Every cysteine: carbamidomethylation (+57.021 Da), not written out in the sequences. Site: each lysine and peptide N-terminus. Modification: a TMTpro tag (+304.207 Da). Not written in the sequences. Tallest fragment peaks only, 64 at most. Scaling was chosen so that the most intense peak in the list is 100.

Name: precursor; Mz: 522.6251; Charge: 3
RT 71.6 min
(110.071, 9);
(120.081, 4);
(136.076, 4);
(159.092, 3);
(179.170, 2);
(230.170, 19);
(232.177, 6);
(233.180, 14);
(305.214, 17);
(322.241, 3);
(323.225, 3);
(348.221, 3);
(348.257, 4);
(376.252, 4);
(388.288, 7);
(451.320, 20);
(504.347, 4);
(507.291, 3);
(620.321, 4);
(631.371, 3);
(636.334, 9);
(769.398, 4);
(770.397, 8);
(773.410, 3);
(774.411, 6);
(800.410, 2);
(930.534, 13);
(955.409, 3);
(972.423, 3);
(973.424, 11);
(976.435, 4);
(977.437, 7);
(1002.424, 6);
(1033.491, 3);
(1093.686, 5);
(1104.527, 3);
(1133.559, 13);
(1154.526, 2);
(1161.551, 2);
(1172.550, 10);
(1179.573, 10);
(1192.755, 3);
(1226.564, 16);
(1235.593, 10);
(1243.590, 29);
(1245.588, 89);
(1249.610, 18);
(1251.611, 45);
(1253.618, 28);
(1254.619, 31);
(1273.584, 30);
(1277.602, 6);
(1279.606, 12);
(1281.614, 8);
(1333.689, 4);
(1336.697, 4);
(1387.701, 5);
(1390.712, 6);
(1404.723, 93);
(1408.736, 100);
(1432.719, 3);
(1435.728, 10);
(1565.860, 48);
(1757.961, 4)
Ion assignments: none made
Rank 1: none found

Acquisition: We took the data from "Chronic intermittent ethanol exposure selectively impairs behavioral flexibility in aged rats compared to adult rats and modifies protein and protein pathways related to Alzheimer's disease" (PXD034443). The material is from Rattus norvegicus. Recorded for this sample: material: hippocampus; time: aged (70 weeks old at start); tmt mix: ethanol gavage and water gavage rats; fraction: 12. Digestion of the proteins employed trypsin. Instrument used: Q Exactive HF.